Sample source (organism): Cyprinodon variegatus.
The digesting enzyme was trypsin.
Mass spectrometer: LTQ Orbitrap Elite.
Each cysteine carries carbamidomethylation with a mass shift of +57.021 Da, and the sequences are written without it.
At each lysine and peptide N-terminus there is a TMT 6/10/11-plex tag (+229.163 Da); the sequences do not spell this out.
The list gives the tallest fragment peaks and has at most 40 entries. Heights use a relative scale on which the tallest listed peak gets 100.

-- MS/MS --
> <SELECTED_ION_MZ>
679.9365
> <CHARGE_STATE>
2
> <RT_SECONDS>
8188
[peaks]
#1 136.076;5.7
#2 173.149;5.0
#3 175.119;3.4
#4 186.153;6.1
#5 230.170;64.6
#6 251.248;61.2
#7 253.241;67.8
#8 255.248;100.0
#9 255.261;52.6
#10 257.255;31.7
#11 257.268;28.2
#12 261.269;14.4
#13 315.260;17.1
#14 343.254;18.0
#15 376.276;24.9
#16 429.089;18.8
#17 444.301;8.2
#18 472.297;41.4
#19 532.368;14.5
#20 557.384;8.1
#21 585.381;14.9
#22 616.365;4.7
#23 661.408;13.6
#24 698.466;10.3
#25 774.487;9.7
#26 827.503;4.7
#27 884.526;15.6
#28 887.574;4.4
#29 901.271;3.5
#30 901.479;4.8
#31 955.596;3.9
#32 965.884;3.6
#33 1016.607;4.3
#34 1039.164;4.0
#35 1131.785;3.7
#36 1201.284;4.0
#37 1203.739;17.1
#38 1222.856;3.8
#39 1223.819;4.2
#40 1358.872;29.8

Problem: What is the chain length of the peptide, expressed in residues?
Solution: 8 residues long.

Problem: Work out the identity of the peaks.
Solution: 230.170 intact tag, 315.260 a(1), 343.254 b(1), 376.276 y(1), 444.301 a(2), 472.297 b(2), 532.368 y(3), 557.384 a(3), 585.381 b(3), 661.408 y(4), 698.466 b(4), 774.487 y(5), 827.503 b(5), 884.526 b(6), 887.574 y(6), 1358.872 prec

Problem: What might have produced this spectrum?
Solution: LEILEGVK - secure, 99%

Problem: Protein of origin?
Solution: Low density lipoprotein receptor-related protein 1Ab (A0A3Q2CY79), residues 1711 to 1718.